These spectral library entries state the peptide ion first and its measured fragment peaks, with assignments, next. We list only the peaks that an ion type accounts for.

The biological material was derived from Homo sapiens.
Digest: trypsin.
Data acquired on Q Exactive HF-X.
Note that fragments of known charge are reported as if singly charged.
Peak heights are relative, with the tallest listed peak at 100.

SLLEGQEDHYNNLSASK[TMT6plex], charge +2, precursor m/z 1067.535
110.07:28 <immonium H>
173.13:43 <a2>
186.09:14 <internal-GQ>
201.12:68 <b2>
230.17:66 <whole tag>
243.13:22 <internal-LE>
253.09:14 <internal-DH>
273.14:10 <internal-HY-CO>
297.12:13 <internal-EGQ-H2O>
300.16:8 <internal-LEG>
301.13:13 <internal-HY>
314.21:27 <b3>
315.13:12 <internal-EGQ>
376.28:48 <y1>
382.14:11 <internal-EDH>
443.25:12 <b4>
463.31:64 <y2>
534.35:53 <y3>
621.38:100 <y4>
734.46:39 <y5>
848.51:38 <y6>
945.52:13 <y7-NH3>
962.55:72 <y7>
981.47:19 <a9>
1009.46:21 <b9>
1108.59:11 <y8-NH3>
1125.61:59 <y8>
1144.53:12 <a10>
1172.53:9 <b10>
1245.65:12 <y9-NH3>
1262.67:37 <y9>
1377.70:16 <y10>
1506.74:10 <y11>
1674.80:12 <y13-NH3>
1691.82:14 <y13>
ID confidence: almost certain, 99%